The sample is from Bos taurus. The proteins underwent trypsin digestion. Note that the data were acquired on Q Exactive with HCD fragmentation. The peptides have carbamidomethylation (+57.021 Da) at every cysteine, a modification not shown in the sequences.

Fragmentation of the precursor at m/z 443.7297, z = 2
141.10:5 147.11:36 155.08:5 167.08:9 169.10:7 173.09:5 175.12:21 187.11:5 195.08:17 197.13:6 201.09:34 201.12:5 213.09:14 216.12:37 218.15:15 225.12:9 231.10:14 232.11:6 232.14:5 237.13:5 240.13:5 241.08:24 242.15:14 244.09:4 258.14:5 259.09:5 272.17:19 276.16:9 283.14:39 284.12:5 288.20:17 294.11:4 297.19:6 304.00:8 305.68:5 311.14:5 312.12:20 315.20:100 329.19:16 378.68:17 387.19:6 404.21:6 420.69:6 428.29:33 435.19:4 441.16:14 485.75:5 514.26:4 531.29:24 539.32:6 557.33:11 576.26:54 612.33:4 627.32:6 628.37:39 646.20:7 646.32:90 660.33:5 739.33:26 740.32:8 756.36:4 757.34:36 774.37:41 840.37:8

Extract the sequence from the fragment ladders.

A neutral mass of 885.445 Da follows from the precursor at m/z 443.7297 with charge 2+.

y series, read from the C-terminus, starting from water plus a proton (19.018):
y1 147.11: +128.09 = K
y2 218.15: +71.04 = A
y3 315.20: +97.05 = P
y4 428.29: +113.09 = L/I
y5 557.33: +129.04 = E
y6 628.37: +71.04 = A
What is left from the last y ion to MH+: 258.08 = tentatively E + E

Partial sequence: [258.08]AELPAK. I and L are not distinguished.

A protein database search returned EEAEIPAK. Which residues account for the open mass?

EE weighs 258.085, for the gap of 258.08.
Its calculated mass is 885.444 Da, and the precursor gives 885.445.

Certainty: 99%
Ion assignments: {"y1": 147.11, "y2-17": 201.12, "y2": 218.15, "a2": 231.10, "b2-18": 241.08, "b2": 259.09, "y3-18": 297.19, "y6-18(2+)": 305.68, "b3-18": 312.12, "y3": 315.20, "y4": 428.29, "b4-18": 441.16, "y5-18": 539.32, "y5": 557.33, "y6": 628.37}